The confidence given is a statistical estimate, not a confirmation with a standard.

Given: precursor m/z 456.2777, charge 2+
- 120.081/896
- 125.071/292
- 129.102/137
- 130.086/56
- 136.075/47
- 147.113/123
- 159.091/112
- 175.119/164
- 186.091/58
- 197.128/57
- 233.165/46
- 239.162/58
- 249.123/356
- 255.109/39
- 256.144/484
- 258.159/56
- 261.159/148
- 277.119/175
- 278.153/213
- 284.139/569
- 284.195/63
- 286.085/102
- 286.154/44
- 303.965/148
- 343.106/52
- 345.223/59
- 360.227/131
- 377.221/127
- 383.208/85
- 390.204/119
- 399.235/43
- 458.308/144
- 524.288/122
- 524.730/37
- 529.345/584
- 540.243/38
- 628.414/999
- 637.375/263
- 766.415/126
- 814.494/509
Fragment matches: {"imm(W)": 159.09, "y1": 175.12, "a2": 256.14, "internal WV-CO": 258.16, "b2": 284.14, "internal VAL": 284.20, "internal WV": 286.15, "y3": 345.22, "b3": 383.21, "y7-NH3^2+": 399.24, "y4": 458.31, "y5": 529.35, "y6": 628.41, "y7": 814.49}
Best match: PWVALVAR (0.99)
Modified residues: none
Molecular formula: C44H70N12O9
Calculated monoisotopic mass: 910.5389 Da
Mass error: +2.2 ppm
Explained intensity: 50%
Protein match: E3 ubiquitin-protein ligase RNF149 (RNF149, Q8NC42)
Organism: Homo sapiens
Precursor neutral mass: 910.541 Da
Cleavage: one end was not made by the enzyme

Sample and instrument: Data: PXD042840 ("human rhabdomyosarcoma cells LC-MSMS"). The sample material stems from Homo sapiens. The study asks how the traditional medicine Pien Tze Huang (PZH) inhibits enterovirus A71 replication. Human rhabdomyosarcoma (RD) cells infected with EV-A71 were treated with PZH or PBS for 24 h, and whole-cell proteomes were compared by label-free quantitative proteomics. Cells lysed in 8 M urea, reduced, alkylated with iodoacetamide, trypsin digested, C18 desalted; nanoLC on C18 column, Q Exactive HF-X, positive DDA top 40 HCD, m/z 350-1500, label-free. Protease for the digest: trypsin. Which fragmentation method? HCD.